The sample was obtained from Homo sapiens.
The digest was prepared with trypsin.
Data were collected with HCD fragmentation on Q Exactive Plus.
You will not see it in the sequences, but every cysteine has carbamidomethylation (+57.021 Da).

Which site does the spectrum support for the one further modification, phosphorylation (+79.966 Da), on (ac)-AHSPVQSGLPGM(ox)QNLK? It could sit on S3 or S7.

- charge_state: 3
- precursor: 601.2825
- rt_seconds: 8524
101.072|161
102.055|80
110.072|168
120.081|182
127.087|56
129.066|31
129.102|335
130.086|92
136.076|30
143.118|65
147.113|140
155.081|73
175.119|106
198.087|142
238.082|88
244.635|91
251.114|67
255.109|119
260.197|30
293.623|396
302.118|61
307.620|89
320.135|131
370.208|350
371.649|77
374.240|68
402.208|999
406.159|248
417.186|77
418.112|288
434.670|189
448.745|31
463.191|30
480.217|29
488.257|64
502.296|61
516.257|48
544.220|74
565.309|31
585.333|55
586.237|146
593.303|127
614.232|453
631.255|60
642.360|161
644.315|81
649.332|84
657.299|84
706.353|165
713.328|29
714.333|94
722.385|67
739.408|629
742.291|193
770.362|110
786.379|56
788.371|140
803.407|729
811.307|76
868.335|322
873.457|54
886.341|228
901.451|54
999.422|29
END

S3 bears the modification, and the peptide is (ac)-AHS(ph)PVQSGLPGM(ox)QNLK. On the basis of b_3 at 418.112, b_5 at 614.232 and b_6 at 742.291, the site that fits is S3, not S7.

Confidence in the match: 99%
Interpreted peaks:
101.072 → imm(Q)
110.072 → imm(H)
127.087 → int. PG-CO
129.102 → y_1-H2O
130.086 → y_1-NH3
147.113 → y_1
155.081 → int. PG
251.114 → b_2
260.197 → y_2
302.118 → int. PGM(ox)
307.620 → b_5²⁺
320.135 → b_3-H3PO4
370.208 → y_7-CH4SO²⁺
371.649 → b_6²⁺
374.240 → y_3
402.208 → y_7²⁺
406.159 → b_7-H2O²⁺
417.186 → b_4-H3PO4
418.112 → b_3
434.670 → b_8-H2O²⁺
502.296 → y_4
516.257 → b_5-H3PO4
544.220 → int. PGM(ox)QN
585.333 → y_5-CH4SO
586.237 → a_5
614.232 → b_5
642.360 → y_6-CH4SO
644.315 → b_6-H3PO4
649.332 → y_5
657.299 → int. PGM(ox)QNL
706.353 → y_6
739.408 → y_7-CH4SO
742.291 → b_6
786.379 → y_7-NH3
788.371 → b_8-H3PO4
803.407 → y_7
811.307 → b_7-H2O
868.335 → b_8-H2O
886.341 → b_8
901.451 → b_9-H3PO4
999.422 → b_9